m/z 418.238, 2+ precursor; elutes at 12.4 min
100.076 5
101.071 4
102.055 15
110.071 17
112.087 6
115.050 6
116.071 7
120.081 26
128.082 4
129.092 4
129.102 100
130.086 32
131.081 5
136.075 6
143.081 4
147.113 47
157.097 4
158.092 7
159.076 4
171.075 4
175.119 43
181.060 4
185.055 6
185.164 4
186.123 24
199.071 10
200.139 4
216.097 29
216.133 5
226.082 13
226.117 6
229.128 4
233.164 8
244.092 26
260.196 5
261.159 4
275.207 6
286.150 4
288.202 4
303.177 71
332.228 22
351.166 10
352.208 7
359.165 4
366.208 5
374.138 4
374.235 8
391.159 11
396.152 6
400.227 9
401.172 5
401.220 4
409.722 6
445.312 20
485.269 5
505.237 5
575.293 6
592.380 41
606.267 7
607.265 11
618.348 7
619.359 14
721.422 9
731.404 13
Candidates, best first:
1. NEFIGKK (98%)
PTMs: none | Formula: C38H62N10O11 | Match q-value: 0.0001 | Neutral mass: 834.461 Da | Order not shown by the fragments: none
Ions assigned:
100.076 5 ?
101.071 4 ?
102.055 15 imm E
110.071 17 ?
112.087 6 ?
115.050 6 ?
116.071 7 ?
120.081 26 imm F
128.082 4 ?
129.092 4 ?
129.102 100 y1-H2O
130.086 32 y1-NH3
131.081 5 ?
136.075 6 ?
143.081 4 ?
147.113 47 y1
157.097 4 ?
158.092 7 ?
159.076 4 ?
171.075 4 ?
175.119 43 ?
181.060 4 ?
185.055 6 ?
185.164 4 ?
186.123 24 ?
199.071 10 ?
200.139 4 ?
216.097 29 a2
216.133 5 ?
226.082 13 b2-H2O
226.117 6 ?
229.128 4 ?
233.164 8 ?
244.092 26 b2
260.196 5 ?
261.159 4 ?
275.207 6 y2
286.150 4 ?
288.202 4 ?
303.177 71 ?
332.228 22 y3
351.166 10 ?
352.208 7 y6-H2O++
359.165 4 ?
366.208 5 ?
374.138 4 b3-NH3
374.235 8 ?
391.159 11 b3
396.152 6 ?
400.227 9 ?
401.172 5 ?
401.220 4 ?
409.722 6 parent-NH3++
445.312 20 y4
485.269 5 ?
505.237 5 ?
575.293 6 ?
592.380 41 y5
606.267 7 ?
607.265 11 ?
618.348 7 ?
619.359 14 ?
721.422 9 y6
731.404 13 ?

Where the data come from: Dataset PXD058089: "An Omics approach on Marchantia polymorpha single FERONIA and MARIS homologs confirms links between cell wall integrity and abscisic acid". Biological source: Marchantia polymorpha. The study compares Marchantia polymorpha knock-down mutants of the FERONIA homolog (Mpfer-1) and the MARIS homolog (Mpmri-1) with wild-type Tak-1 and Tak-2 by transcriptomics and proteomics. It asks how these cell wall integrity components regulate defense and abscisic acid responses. Thalli with rhizoids ground, urea/DTT extraction, chloroform-methanol precipitation, trypsin digest; pooled library SCX StageTip fractionation; EASY-nLC 1200 C18 nanoLC, Q Exactive Plus, data-dependent Top15 HCD. Experimental condition: run type: fraction series; material: thallus with rhizoids; pooled conditions: Tak-1, Tak-2, Mpfer-1, Mpmri-1; extract: strong cation exchange fractionation; fraction: SCX fraction 7. Digested with trypsin. Fragment spectra were generated by HCD and measured on Q Exactive Plus.